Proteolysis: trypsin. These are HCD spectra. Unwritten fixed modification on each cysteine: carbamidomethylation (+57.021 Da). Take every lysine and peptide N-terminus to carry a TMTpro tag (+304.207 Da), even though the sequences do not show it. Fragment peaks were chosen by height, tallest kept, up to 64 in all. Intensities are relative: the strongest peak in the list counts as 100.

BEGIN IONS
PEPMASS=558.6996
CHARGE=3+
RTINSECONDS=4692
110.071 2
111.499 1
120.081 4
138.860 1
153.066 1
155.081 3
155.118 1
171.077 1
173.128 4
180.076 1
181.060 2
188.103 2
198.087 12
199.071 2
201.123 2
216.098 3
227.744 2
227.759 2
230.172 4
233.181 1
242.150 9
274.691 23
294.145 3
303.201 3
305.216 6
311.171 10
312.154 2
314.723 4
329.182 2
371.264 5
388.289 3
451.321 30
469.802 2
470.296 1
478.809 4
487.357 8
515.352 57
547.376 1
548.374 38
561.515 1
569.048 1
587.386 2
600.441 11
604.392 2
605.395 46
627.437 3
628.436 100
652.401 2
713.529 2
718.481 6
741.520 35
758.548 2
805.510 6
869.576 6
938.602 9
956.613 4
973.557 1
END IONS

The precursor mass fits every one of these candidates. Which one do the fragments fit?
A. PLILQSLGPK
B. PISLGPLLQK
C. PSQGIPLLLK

Final answer: A, PLILQSLGPK.

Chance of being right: 0.99
Annotation:
- 155.081: internal-GP
- 173.128: internal-SL-28
- 188.103: internal-QS-28
- 198.087: internal-QS-18
- 201.123: internal-SL
- 216.098: internal-QS
- 242.150: internal-LQ
- 274.691: y2^2
- 303.201: y3^2
- 305.216: cleaved tag
- 311.171: internal-LQS-18
- 329.182: internal-LQS
- 451.321: y1
- 487.357: a2
- 515.352: b2
- 548.374: y2
- 587.386: y3-18
- 600.441: a3
- 605.395: y3
- 628.436: b3
- 713.529: a4
- 718.481: y4
- 741.520: b4
- 805.510: y5
- 869.576: b5
- 938.602: b6-18
- 956.613: b6